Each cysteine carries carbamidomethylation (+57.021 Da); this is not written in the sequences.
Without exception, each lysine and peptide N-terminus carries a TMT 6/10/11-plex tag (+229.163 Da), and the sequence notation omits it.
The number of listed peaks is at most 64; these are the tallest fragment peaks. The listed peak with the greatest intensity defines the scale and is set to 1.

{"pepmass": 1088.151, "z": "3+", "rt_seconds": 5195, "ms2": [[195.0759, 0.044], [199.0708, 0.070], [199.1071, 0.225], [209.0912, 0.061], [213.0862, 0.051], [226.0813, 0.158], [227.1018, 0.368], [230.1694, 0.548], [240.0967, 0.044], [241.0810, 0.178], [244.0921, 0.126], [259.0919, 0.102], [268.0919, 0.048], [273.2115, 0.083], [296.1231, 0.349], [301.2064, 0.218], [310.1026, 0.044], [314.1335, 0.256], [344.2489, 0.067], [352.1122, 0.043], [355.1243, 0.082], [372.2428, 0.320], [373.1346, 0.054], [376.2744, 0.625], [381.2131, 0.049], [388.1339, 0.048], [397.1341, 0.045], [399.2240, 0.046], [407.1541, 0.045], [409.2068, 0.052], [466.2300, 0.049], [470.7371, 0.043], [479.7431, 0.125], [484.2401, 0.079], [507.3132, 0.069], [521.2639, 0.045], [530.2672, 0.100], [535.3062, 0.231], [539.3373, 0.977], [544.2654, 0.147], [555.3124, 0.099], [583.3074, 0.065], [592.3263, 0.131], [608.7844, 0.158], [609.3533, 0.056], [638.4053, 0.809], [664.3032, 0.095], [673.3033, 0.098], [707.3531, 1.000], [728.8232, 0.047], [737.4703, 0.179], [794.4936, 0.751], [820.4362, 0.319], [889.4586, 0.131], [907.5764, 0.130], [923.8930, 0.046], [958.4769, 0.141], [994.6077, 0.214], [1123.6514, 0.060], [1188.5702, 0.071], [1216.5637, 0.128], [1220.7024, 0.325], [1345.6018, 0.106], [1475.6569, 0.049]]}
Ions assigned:
199.1071	internal EP-CO
209.0912	internal EP-H2O
226.0813	internal EN-H2O
227.1018	internal EP
230.1694	intact tag
241.0810	internal EE-H2O
244.0921	internal EN
259.0919	internal EE
273.2115	a1
296.1231	internal PES-H2O
301.2064	b1
314.1335	internal PES
344.2489	a2
355.1243	internal EEN-H2O
372.2428	b2
373.1346	internal EEN
376.2744	y1
388.1339	internal EEE
407.1541	internal AYGD
484.2401	internal PESLG
507.3132	a3
535.3062	b3
539.3373	y2
583.3074	internal PESLGV
592.3263	b4
638.4053	y3
707.3531	b5
737.4703	y4
794.4936	y5
820.4362	b6
889.4586	b7-H3PO4
907.5764	y6
994.6077	y7
1123.6514	y8
1220.7024	y9
Sequences that fit: {"AAYGDLS(ph)S(ph)EEEEENEPESLGVVYK": "99%"}
Chemical formula: C129[13C]8H212N28[15N]2O57P2
Monoisotopic mass: 3261.4297 Da
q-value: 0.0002
Organism: Homo sapiens
Neutral mass: 3261.431 Da
Residues whose order the peaks leave open: S7-E15

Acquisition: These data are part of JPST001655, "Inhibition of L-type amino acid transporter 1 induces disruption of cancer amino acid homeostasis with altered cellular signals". The sample was taken from Homo sapiens. Recorded for this sample: material: biliary tract cancer cells; strain: KKU-100; time: 15 min; extract: Fe(III)-IMAC phosphopeptide enrichment. The proteins underwent trypsin digestion. The mass spectrometer used for acquisition was Q Exactive.